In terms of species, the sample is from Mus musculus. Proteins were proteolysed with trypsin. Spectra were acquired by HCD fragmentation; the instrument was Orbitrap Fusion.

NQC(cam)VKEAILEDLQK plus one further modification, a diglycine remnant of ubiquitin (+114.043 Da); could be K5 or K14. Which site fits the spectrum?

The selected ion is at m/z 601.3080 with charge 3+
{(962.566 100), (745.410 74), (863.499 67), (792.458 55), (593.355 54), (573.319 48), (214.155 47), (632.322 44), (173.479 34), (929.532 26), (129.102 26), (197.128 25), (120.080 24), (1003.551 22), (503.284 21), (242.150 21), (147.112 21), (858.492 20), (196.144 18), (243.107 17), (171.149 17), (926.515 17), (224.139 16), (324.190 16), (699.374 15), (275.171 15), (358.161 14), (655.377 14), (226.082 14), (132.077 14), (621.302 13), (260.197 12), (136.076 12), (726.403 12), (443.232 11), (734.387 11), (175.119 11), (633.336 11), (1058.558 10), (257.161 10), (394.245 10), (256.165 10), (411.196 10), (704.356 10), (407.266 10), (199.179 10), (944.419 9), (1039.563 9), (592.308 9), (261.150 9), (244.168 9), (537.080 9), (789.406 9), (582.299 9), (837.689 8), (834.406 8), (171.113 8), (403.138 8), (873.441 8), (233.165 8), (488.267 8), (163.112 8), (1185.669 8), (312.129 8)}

Fits K5, not K14: y5 at 632.322, y6 at 745.410 and y8 at 929.532. It sits on K5: NQC(cam)VK(gg)EAILEDLQK.

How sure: 99%
Peaks accounted for: 745.410 y6, 632.322 y5, 929.532 y8, 129.102 y1-18, 503.284 y4, 147.112 y1, 858.492 y7, 243.107 b2, 275.171 y2, 358.161 internal-LED, 226.082 b2-17, 1058.558 y9, 257.161 y2-18, 944.419 b7, 403.138 b3